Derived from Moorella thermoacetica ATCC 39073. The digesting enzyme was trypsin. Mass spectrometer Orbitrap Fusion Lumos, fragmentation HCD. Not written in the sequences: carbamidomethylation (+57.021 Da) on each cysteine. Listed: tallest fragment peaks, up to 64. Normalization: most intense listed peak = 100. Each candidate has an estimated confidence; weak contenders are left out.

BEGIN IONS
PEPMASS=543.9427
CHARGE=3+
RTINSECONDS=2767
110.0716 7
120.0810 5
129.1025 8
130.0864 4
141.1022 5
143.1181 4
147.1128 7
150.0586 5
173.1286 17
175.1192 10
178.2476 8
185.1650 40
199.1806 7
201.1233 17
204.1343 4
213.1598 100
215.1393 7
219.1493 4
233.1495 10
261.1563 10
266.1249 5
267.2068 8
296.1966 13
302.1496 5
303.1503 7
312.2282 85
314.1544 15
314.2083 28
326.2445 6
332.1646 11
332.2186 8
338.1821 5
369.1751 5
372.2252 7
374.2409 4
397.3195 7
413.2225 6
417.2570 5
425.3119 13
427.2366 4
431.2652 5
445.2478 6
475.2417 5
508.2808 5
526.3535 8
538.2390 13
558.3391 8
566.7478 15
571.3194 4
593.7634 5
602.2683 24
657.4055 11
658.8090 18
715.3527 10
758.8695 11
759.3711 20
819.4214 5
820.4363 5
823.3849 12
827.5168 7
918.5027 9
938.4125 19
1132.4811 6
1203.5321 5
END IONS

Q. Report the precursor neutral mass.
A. 1628.806 Da, where the mass equals 3 times (m/z − 1.00728).

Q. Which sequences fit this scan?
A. LSLLAGHDSNFHYR
Match confidence: almost certain, 99%
Other candidates: none found

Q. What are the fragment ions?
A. 175.12 [y1]; 338.18 [y2]; 475.24 [y3]; 823.38 [y6]; 938.41 [y7]; 538.24 [y8²⁺]; 566.75 [y9²⁺]; 1203.53 [y10]; 602.27 [y10²⁺]; 658.81 [y11²⁺]; 715.35 [y12²⁺]; 758.87 [y13²⁺]; 201.12 [b2]; 314.21 [b3]; 296.20 [b3-H2O]; 173.13 [a2]; 266.12 [int. AGH]; 110.07 [H immonium]; 120.08 [F immonium]; 759.37 [y13²⁺+i]

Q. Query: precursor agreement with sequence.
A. The mass error is +0.2 ppm, as the calculated m/z is 543.9426.

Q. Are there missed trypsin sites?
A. Zero missed sites.

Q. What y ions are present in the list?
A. y1, y2, y3, y6, y7, y8, y9, y10, y11, y12 and y13.